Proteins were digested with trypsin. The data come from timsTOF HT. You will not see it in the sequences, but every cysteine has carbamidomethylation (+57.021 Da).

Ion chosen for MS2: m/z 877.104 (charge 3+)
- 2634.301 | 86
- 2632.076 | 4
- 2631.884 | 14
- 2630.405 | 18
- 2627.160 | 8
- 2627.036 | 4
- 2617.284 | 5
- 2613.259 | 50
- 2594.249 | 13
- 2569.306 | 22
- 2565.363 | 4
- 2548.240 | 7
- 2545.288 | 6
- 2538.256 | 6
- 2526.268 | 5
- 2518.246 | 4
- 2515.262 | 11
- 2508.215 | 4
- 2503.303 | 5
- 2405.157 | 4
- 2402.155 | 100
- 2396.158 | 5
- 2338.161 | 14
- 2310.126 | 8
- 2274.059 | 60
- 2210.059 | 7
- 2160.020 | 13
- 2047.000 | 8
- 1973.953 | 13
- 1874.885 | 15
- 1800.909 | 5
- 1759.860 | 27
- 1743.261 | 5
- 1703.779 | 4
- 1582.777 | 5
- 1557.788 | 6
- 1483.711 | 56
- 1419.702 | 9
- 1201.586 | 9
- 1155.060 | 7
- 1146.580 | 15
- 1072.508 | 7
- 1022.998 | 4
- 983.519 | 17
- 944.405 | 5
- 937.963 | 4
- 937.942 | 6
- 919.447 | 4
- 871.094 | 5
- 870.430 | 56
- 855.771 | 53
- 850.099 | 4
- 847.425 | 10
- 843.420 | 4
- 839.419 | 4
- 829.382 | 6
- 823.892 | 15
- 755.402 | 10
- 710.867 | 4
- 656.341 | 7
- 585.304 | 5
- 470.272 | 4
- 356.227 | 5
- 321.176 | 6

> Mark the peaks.
y3 at 321.18 | b3 at 356.23 | b4 at 470.27 | b5 at 585.30 | b6 at 656.34 | b7 at 755.40 | y14^2 at 823.89 | y7 at 829.38 | prec-64^3 at 855.77 | b8 at 870.43 | prec-18^3 at 871.09 | y16^2 at 937.94 | y8 at 944.41 | b9 at 983.52 | y18^2 at 1023.00 | y9 at 1072.51 | b10 at 1146.58 | b20^2 at 1155.06 | y21^2 at 1201.59 | y13 at 1483.71 | b14 at 1557.79 | y14-64 at 1582.78 | y15 at 1759.86 | b16 at 1800.91 | y16 at 1874.89 | y17 at 1973.95 | y19 at 2160.02 | y20-64 at 2210.06 | y20 at 2274.06 | y21-64 at 2338.16 | b21 at 2396.16 | y21 at 2402.16

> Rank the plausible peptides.
NLKNDAVDIYPSQVKDM(ox)M(ox)TISSK
How sure: confident, 99%

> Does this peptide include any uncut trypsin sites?
missed=2; after K3 and K15.

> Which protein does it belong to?
T9SS C-terminal target domain-containing protein (D1632_17685, A0A3M7L5X6), residues 200 to 222.